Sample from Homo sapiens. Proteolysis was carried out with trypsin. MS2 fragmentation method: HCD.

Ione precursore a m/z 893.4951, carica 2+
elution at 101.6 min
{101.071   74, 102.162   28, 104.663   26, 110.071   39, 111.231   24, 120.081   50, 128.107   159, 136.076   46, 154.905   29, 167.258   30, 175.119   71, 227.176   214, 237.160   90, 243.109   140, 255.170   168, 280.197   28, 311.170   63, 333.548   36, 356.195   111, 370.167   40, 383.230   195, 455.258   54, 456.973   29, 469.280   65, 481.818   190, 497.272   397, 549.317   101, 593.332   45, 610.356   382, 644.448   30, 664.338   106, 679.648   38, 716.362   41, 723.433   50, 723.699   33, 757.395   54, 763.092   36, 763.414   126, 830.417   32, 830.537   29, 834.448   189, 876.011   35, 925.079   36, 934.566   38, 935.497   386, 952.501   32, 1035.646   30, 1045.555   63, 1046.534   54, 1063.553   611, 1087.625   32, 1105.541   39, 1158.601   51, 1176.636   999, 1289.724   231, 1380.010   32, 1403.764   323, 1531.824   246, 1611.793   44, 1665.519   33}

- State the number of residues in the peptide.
  Residue count: 15.

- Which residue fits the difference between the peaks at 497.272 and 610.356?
  Delta = 113.084; match: leucine or isoleucine (L/I) (residue mass 113.084).

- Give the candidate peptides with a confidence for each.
  * [Acetyl]-LVQNIIQTAVDQFVR, 0.99

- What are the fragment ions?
  - 175.119: y1
- 549.317: y4
- 664.338: y5
- 763.414: y6
- 834.448: y7
- 935.497: y8
- 1063.553: y9
- 1176.636: y10
- 1289.724: y11
- 1403.764: y12
- 1531.824: y13
- 255.170: b2
- 383.230: b3
- 497.272: b4
- 610.356: b5
- 723.433: b6
- 1046.534: y9-NH3
- 237.160: b2-H2O
- 593.332: b5-NH3
- 128.107: a1
- 227.176: a2
- 469.280: a4
- 243.109: int. QN
- 356.195: int. QNI
- 455.258: int. VQNI
- 101.071: immonium Q
- 120.081: immonium F

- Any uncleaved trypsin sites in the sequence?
  No missed sites.

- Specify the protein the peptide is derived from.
  A-kinase anchor protein 12 (AKAP12, Q02952), residues 1549 to 1563.

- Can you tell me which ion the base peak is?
  Assignment for m/z 1176.636: y10, i.e. the last 10 residues (IQTAVDQFVR), charge 1+.